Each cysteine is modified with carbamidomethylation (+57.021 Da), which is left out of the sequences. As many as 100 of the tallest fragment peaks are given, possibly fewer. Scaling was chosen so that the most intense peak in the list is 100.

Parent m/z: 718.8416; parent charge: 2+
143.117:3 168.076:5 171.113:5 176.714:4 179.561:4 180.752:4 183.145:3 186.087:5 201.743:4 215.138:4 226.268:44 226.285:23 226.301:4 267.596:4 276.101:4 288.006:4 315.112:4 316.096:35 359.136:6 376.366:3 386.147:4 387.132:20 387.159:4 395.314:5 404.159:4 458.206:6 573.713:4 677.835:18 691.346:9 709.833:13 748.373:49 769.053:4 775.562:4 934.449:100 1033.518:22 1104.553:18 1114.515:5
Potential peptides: {"QGM(ox)AVWGGPNFTR": "99%"}
Matched intensity: 65% | Bonds covered: 6 of 12 | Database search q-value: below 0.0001 | Organism: Chlamydomonas reinhardtii | Residues the ladder does not order: Q1-G2, G8-R13
Interpreted peaks:
- y6, 691.346
- y7 +G, 748.373
- y8 +W, 934.449
- y9 +V, 1033.518
- y10 +A, 1104.553
- b2 +QG, 186.087
- b4 +M(ox)A, 404.159
- b2-18, 168.076
- b3-18, 315.112
- b3-17, 316.096
- b4-18, 386.147
- b4-17, 387.132
- prec-18^2+, 709.833
- internal-AV-28, 143.117
- internal-AV, 171.113
- internal-GM(ox)A, 276.101

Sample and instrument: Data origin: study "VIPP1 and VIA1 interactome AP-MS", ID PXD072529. Organisms in this study: Synechocystis sp. PCC 6803 and Chlamydomonas reinhardtii. Digestion was done with trypsin. Fragmentation | HCD.